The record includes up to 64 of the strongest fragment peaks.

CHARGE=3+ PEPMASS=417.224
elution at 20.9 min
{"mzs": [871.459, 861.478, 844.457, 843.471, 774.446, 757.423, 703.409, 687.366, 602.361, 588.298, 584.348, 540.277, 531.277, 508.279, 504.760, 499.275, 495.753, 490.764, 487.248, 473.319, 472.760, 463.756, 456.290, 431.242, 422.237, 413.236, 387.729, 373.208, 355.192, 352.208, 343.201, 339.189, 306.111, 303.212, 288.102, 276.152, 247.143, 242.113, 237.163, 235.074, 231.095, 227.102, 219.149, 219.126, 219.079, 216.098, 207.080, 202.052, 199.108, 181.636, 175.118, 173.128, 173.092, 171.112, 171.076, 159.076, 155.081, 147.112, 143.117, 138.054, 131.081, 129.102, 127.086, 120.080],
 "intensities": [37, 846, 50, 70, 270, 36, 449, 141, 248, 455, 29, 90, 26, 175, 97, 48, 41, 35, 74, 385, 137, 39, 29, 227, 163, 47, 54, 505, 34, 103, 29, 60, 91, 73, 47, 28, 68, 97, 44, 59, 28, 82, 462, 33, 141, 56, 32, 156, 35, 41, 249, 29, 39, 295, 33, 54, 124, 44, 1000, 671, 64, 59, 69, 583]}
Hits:
- AVAM(ox)SATEGLKR	near certain
Share of listed intensity explained: 59%
Cleavages seen: 9 of 11
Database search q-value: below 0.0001
Protein: ATP synthase subunit beta, chloroplastic (atpB, P19366)
Position in protein: 76-87
Organism: Arabidopsis thaliana
Stretches of unproven order: A1-V2, G9-L10
Marked peaks: 143.117 a2+ | 861.478 y8+ | 703.409 y6+ | 473.319 y4+ | 171.112 b2+ | 774.446 y7+ | 175.118 y1+ | 602.361 y5+ | 431.242 y8++ | 508.279 y10-CH4SO++ | 422.237 y8-H2O++ | 219.079 int. AM(ox) | 472.760 y9-CH4SO++ | 155.081 int. AT-H2O | 352.208 y6++ | 504.760 y9++ | 306.111 int. AM(ox)S | 540.277 y10++ | 303.212 y2+ | 843.471 y8-H2O+ | 131.081 int. SA-CO | 235.074 int. M(ox)S | 159.076 int. SA | 387.729 y7++ | 844.457 y8-NH3+ | 288.102 int. AM(ox)S-H2O | 237.163 y4++ | 495.753 y9-H2O++ | 173.092 int. AT | 757.423 y7-NH3+ | 207.080 int. M(ox)S-CO | 456.290 y4-NH3+ | 343.201 y6-H2O++ | 584.348 y5-H2O+ | 231.095 int. TE | 531.277 y10-H2O++

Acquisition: The sample was sourced from Arabidopsis thaliana. The sample: genotype: DCS1 overexpression (YFP tag); treatment: immunoprecipitation bait DCS1 (YFP tag). Digested with trypsin. The instrument in this experiment was Orbitrap Fusion; ions were fragmented by HCD.